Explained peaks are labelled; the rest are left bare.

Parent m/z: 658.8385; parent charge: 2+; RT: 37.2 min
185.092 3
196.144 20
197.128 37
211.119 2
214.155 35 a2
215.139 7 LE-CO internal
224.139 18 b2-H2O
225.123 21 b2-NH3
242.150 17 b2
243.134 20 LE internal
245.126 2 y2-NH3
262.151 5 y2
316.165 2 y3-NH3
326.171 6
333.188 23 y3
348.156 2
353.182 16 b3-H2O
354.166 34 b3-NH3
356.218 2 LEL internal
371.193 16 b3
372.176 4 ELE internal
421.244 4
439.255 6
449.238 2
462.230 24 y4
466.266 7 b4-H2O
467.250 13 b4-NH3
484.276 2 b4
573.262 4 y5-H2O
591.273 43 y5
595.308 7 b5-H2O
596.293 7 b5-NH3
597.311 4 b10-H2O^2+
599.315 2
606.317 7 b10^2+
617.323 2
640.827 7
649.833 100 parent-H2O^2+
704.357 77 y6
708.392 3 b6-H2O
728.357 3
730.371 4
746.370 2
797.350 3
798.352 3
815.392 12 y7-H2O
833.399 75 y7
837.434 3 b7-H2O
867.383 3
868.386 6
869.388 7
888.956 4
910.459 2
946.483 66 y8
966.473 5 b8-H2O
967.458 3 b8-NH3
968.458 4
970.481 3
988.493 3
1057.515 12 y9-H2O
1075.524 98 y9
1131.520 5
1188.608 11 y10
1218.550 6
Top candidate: QLELELEEARS, firm, 99%
Molecular formula: C55H93N15O22
Calculated mass: 1315.6620 Da
Precursor mass error: +0.4 ppm
Share of listed intensity explained: 84%
Cleavages seen: 10 of 10
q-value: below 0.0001
Source protein: Coronin (CTHT_0070970, G0SFI7)
Organism: Chaetomium thermophilum
Order not fixed by the main ion series: none

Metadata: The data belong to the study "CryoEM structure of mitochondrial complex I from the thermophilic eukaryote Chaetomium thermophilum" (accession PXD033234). Material from Thermochaetoides thermophila was analysed. Conditions of this sample: material: purified mitochondrial complex I. The enzyme used for digestion was trypsin. How were the spectra acquired? On Orbitrap Fusion Lumos, using HCD.